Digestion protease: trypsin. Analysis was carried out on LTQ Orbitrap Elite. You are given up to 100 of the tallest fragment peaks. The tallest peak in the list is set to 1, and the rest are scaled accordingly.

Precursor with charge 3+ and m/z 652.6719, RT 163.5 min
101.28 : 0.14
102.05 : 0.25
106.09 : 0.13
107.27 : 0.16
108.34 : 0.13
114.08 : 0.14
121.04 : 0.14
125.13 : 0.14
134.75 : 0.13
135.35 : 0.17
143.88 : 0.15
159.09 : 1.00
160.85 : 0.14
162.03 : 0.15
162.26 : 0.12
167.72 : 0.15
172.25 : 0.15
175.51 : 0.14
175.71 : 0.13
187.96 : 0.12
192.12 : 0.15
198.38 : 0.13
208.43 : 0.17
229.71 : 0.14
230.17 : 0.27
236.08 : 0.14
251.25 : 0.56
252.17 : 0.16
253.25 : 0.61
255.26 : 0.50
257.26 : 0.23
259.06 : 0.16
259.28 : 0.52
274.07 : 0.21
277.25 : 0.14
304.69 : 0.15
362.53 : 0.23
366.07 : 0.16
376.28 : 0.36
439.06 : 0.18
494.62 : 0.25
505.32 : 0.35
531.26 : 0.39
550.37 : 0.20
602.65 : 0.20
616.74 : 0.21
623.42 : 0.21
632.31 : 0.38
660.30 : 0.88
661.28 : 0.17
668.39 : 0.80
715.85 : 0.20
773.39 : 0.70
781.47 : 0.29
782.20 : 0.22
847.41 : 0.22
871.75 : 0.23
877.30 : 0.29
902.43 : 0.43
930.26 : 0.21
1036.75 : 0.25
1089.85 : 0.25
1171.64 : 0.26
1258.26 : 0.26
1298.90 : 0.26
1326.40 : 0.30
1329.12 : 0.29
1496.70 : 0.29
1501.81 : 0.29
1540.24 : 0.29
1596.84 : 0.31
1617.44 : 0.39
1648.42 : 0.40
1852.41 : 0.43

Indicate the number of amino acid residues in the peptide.
Peptide length = 12 residues.

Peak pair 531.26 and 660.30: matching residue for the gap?
Delta = 129.04; match: glutamate (E) (residue mass 129.04).

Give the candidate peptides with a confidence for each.
1. (tmt)-DADELESWIYEK(tmt), probability 99%

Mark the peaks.
- 102.05: imm. E
- 159.09: imm. W
- 230.17: whole tag
- 376.28: y1
- 505.32: y2
- 531.26: b3
- 632.31: a4
- 660.30: b4
- 668.39: y3
- 773.39: b5
- 781.47: y4
- 902.43: b6

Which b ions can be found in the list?
b3, b4, b5 and b6.

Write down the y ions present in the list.
y1, y2, y3 and y4.